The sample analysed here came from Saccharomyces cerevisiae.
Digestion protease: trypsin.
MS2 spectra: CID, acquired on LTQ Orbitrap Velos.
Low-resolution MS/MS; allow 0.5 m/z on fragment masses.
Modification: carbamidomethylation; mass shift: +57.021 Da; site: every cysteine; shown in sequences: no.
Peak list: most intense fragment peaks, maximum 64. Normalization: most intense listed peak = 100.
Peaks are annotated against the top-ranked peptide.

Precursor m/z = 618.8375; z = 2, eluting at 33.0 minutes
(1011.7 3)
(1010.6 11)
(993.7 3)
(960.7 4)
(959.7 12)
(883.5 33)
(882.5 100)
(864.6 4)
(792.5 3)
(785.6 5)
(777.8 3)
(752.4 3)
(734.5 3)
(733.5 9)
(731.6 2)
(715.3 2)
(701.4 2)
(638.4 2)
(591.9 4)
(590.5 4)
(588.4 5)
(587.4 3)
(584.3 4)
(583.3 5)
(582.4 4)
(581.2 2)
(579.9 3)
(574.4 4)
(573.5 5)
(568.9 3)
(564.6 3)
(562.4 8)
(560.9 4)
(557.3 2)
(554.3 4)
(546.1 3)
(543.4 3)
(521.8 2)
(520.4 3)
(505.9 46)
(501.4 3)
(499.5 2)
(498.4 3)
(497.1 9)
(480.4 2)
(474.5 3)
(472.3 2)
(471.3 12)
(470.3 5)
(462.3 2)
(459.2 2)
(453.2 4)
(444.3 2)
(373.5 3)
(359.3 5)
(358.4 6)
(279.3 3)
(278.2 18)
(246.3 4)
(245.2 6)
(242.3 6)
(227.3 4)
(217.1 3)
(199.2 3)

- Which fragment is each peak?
  y8 at 882.5 | y9^2+ at 505.9 | y8 13C at 883.5 | y2 at 278.2 | b9 at 959.7 | b9-H2O^2+ at 471.3 | y9 at 1010.6 | y9-H2O^2+ at 497.1 | y7 at 785.6 | b9 13C at 960.7 | b2 at 227.3 | y9 13C at 1011.7 | y9-NH3 at 993.7 | y6 at 638.4

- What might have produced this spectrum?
  1) ILKPFSTGDMK, probability 99%

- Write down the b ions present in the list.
  b2 and b9.

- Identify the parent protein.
  D-3-phosphoglycerate dehydrogenase 1 (SER3, P40054), residues 50 to 60.

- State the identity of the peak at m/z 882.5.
  Assignment for m/z 882.5: y8, i.e. the last 8 residues (PFSTGDMK), charge 1+.

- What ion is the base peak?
  The peak at m/z 882.5 is y8: the last 8 residues (PFSTGDMK), charge 1+.